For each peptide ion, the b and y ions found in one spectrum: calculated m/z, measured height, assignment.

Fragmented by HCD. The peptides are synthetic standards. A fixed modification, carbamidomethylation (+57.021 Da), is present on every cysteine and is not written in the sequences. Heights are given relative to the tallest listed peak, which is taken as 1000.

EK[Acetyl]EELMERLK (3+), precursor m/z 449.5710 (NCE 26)
147.1128 = 80 y1
208.6526 = 20 y3++
260.1969 = 30 y2
273.1739 = 30 y4++
300.1554 = 40 b2
338.6942 = 170 y5++
395.2362 = 260 y6++
416.2980 = 70 y3
429.1980 = 20 b3
459.7575 = 270 y7++
524.2788 = 1000 y8++
545.3406 = 280 y4
558.2406 = 40 b4
609.3315 = 90 y9++
671.3246 = 20 b5
676.3810 = 260 y5
789.4651 = 80 y6
918.5077 = 10 y7

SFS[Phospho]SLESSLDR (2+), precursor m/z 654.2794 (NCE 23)
175.1190 = 100 y1
235.1077 = 470 b2
290.1459 = 100 y2
402.1061 = 130 b3
403.2299 = 120 y3
490.2620 = 210 y4
577.2940 = 760 y5
602.2222 = 80 b5
706.3366 = 1000 y6
731.2648 = 170 b6
819.4207 = 280 y7
906.4527 = 290 y8
1073.4510 = 730 y9

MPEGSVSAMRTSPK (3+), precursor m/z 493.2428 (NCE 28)
229.1005 = 23 b2
244.1656 = 57 y2
358.1431 = 34 b3
439.2317 = 45 y8++
488.7658 = 23 y9++
532.2819 = 45 y10++
560.7926 = 296 y11++
617.7814 = 23 b12++
625.3139 = 387 y12++
673.8403 = 1000 y13++
719.3868 = 23 y6
790.4240 = 23 y7
877.4560 = 68 y8
976.5244 = 11 y9
1120.5779 = 34 y11

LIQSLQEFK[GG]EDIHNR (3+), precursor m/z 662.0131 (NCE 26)
175.1190 = 30 y1
227.1754 = 200 b2
270.1561 = 20 y4++
289.1619 = 30 y2
355.2340 = 80 b3
426.2208 = 40 y3
442.2660 = 30 b4
539.3049 = 50 y4
586.7940 = 40 y8++
651.3153 = 80 y9++
654.3318 = 40 y5
715.3445 = 130 y10++
771.8866 = 150 y11++
783.3744 = 60 y6
815.4026 = 600 y12++
879.4319 = 1000 y13++
935.9739 = 90 y14++
1025.5123 = 30 y7
1172.5807 = 30 y8
1301.6233 = 20 y9

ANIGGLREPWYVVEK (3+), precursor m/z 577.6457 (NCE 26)
147.1128 = 20 y1
186.0873 = 360 b2
276.1554 = 40 y2
299.1714 = 40 b3
375.2238 = 40 y3
460.7475 = 20 y7++
474.2922 = 30 y4
603.3193 = 30 y9++
637.3555 = 40 y5
659.8613 = 40 y10++
688.3721 = 240 y11++
716.8828 = 1000 y12++
773.4248 = 410 y13++
830.4463 = 50 y14++
920.4876 = 10 y7

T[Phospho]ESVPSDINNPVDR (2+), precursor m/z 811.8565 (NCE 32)
175.1190 = 60 y1
290.1459 = 10 y2
311.0639 = 40 b2
398.0959 = 30 b3
486.2671 = 80 y4
563.7780 = 220 y10++
600.3100 = 30 y5
613.3122 = 60 y11++
714.3529 = 70 y6
827.4370 = 90 y7
942.4639 = 40 y8
1029.4960 = 60 y9
1126.5487 = 1000 y10
1225.6172 = 60 y11
1312.6492 = 30 y12

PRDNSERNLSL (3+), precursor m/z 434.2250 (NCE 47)
132.1019 = 930 y1
219.1339 = 210 y2
242.1192 = 60 b4++
254.1611 = 510 b2
285.6352 = 70 b5++
369.1881 = 380 b3
428.2070 = 1000 b7++
483.2310 = 350 b4
485.2285 = 590 b8++
570.2631 = 260 b5
699.3057 = 610 b6

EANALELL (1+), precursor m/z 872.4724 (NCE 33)
132.1019 = 70 y1
201.0870 = 110 b2
245.1860 = 150 y2
315.1299 = 700 b3
374.2286 = 30 y3
386.1670 = 1000 b4
499.2511 = 440 b5
628.2937 = 350 b6
741.3777 = 140 b7

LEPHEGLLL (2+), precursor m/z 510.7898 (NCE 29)
132.1019 = 480 y1
243.1339 = 490 b2
245.1860 = 240 y2
388.7005 = 70 b7++
454.2478 = 60 y8++
663.3097 = 150 b6
681.3930 = 60 y6
776.3937 = 1000 b7
778.4457 = 880 y7
889.4778 = 380 b8